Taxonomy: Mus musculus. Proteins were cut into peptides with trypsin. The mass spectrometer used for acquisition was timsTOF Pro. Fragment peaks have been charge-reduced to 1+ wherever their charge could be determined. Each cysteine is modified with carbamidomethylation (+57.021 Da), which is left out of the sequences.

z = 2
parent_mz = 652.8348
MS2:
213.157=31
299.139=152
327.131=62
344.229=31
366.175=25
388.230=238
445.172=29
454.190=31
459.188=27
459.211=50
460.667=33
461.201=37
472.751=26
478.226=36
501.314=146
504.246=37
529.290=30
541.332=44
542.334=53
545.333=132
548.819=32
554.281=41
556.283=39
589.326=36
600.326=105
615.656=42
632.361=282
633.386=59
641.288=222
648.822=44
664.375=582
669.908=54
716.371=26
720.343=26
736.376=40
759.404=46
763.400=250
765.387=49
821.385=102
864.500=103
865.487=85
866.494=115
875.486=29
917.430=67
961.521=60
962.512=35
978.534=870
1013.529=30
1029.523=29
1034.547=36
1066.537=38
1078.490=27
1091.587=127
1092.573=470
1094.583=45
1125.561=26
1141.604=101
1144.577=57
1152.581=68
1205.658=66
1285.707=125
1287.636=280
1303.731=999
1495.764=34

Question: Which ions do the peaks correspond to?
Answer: 388.230 = y3; 501.314 = y4; 664.375 = y5; 864.500 = y6; 978.534 = y7; 1141.604 = y8; 327.131 = b2; 641.288 = b4; 917.430 = b6; 961.521 = y7-NH3; 299.139 = a2; 478.226 = internal YNK[Lactyl]

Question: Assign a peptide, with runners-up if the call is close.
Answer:
- YYNK[Lactyl]YINVR 90%

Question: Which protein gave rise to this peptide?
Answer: ATP synthase F(0) complex subunit f, mitochondrial (Atp5mf, P56135), residues 45 to 53.

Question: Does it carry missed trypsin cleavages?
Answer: None were missed.

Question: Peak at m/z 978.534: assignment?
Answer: m/z 978.534: y7, the last 7 residues (NKYINVR), charge 1+.